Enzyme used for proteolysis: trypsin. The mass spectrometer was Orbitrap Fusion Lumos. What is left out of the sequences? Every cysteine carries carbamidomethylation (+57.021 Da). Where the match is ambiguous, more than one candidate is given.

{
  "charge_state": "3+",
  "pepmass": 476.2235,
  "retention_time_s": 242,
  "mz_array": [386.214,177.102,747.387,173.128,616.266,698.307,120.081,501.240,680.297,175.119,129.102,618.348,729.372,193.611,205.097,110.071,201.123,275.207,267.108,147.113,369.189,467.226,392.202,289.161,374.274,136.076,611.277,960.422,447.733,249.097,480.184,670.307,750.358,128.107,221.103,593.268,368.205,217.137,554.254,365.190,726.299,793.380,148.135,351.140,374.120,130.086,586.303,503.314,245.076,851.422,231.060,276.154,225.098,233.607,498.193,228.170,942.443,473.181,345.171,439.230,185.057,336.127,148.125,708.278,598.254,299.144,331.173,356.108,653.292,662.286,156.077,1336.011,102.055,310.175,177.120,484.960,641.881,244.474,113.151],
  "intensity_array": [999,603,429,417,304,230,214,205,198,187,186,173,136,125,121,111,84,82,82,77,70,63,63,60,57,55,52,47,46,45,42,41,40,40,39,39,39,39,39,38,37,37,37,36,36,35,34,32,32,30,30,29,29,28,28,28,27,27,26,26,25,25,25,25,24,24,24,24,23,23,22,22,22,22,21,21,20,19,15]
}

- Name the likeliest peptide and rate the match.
  SLEHSGSLDDPNR 0.99

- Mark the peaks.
  E immonium 102.055; H immonium 110.071; a2 173.128; y1 175.119; y3²⁺ 193.611; b2 201.123; internal HS 225.098; internal DD 231.060; internal EH-H2O 249.097; internal EH 267.108; y2 289.161; y3-H2O 368.205; y3-NH3 369.189; y3 386.214; a4 439.230; b4 467.226; y4 501.240; b5 554.254; b6-H2O 593.268; y5-H2O 598.254; b6 611.277; y5 616.266; y12²⁺ 670.307; b7-H2O 680.297; b7 698.307; b8-H2O 793.380

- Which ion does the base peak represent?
  m/z 386.214 = y3; the last 3 residues (PNR), charge 1+.

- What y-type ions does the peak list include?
  y1, y2, y3, y4, y5 and y12.